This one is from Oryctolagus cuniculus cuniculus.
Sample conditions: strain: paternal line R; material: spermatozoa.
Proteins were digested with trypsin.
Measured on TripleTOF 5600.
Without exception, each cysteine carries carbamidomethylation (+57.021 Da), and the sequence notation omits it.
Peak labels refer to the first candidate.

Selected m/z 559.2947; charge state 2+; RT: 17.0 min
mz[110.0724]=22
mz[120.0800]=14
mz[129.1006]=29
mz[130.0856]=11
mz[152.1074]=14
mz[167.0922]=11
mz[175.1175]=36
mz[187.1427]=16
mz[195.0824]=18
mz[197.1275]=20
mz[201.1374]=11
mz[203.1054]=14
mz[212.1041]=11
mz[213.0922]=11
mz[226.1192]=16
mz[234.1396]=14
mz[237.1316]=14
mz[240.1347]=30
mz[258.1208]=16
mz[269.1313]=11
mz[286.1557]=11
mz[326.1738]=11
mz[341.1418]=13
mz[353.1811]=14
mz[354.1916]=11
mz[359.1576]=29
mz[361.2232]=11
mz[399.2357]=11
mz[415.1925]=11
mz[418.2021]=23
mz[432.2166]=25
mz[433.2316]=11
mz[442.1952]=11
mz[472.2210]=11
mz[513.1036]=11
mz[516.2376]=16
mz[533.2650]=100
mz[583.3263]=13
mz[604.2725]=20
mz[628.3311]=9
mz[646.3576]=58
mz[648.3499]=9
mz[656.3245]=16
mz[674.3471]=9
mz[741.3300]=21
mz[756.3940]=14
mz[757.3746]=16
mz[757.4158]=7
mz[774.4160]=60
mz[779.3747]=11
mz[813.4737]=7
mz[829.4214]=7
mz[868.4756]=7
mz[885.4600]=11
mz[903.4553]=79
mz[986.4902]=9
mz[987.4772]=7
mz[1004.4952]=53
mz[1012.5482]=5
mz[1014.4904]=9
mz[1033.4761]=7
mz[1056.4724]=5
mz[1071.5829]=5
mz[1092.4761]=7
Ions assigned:
m/z 175.1175: y1
m/z 432.2166: y3
m/z 533.2650: y4
m/z 646.3576: y5
m/z 774.4160: y6
m/z 903.4553: y7
m/z 1004.4952: y8
m/z 286.1557: y2-H2O
m/z 415.1925: y3-NH3
m/z 516.2376: y4-NH3
m/z 628.3311: y5-H2O
m/z 756.3940: y6-H2O
m/z 757.3746: y6-NH3
m/z 986.4902: y8-H2O
m/z 987.4772: y8-NH3
m/z 197.1275: b2-H2O
m/z 326.1738: b3-H2O
m/z 187.1427: a2
Matches:
#1 LTEQITQER - confident, 99%
Chemical formula: C46H80N14O18 | Monoisotopic mass: 1116.5775 Da | Mass error: -2.4 ppm | Share of listed intensity explained: 48% | Bond coverage: 7 of 8 | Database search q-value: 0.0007 | From protein: Serpin domain-containing protein (A0A5F9CUK5) | Residues: 285-293 | Species: Oryctolagus cuniculus | Neutral mass: 1116.575 Da